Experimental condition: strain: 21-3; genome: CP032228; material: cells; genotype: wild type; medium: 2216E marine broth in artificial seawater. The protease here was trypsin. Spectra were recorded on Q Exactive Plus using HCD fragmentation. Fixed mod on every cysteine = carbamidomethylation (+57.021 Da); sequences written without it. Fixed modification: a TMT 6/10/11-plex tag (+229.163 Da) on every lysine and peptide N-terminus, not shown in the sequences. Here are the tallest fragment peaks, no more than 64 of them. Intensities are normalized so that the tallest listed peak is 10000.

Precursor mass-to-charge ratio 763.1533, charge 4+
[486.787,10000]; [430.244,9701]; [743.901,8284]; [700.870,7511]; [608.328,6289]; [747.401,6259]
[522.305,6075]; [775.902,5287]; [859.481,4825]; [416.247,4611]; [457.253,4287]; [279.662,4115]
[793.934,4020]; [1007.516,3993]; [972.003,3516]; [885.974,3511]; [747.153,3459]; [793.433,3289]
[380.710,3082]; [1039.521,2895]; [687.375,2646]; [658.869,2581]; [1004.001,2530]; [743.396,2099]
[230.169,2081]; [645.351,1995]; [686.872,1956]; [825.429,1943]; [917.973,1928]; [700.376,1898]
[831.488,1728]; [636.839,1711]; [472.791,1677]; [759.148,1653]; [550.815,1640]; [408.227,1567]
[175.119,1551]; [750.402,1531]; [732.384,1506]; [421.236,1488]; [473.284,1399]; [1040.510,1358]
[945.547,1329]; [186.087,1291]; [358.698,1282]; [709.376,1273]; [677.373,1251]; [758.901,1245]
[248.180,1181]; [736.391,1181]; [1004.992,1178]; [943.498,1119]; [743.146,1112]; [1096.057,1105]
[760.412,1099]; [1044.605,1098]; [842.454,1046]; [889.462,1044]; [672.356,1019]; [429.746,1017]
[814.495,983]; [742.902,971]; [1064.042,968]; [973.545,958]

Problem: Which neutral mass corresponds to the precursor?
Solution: 3048.584 Da = 4 × (m/z − 1.00728).

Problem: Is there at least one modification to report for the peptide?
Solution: Yes. Reportable: oxidation on M15.

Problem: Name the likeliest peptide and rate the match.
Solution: RGDTTVIAGDGQVSM(ox)GNTVMKPNAR (prob. 98%)

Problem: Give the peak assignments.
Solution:
m/z 175.119: y1
m/z 186.087: GQ internal
m/z 230.169: tag ion
m/z 279.662: b3++
m/z 380.710: b5++
m/z 421.236: b6-H2O++
m/z 430.244: b6++
m/z 457.253: y4
m/z 486.787: b7++
m/z 522.305: b8++
m/z 550.815: b9++
m/z 608.328: b10++
m/z 636.839: b11++
m/z 658.869: y10++
m/z 700.870: b12++
m/z 732.384: y11++
m/z 743.901: y12-CH4SO++
m/z 747.153: p-CH4SO++++
m/z 747.401: p-CH4SO++++ iso1
m/z 750.402: b13++
m/z 758.901: p-NH3++++
m/z 759.148: p-NH3++++ iso1
m/z 760.412: b5
m/z 775.902: y12++
m/z 793.433: y13-CH4SO++
m/z 793.934: y13-CH4SO++ iso1
m/z 825.429: y13++
m/z 831.488: a6
m/z 842.454: b6-NH3
m/z 859.481: b6
m/z 885.974: y15-CH4SO++
m/z 889.462: y14++
m/z 917.973: y15++
m/z 945.547: y6
m/z 972.003: y17-CH4SO++
m/z 1004.001: y17++
m/z 1007.516: y18-CH4SO++
m/z 1039.521: y18++
m/z 1044.605: y7
m/z 1096.057: y19++

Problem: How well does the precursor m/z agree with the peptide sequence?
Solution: From the calculated m/z, 763.1535, an error of -0.3 ppm follows.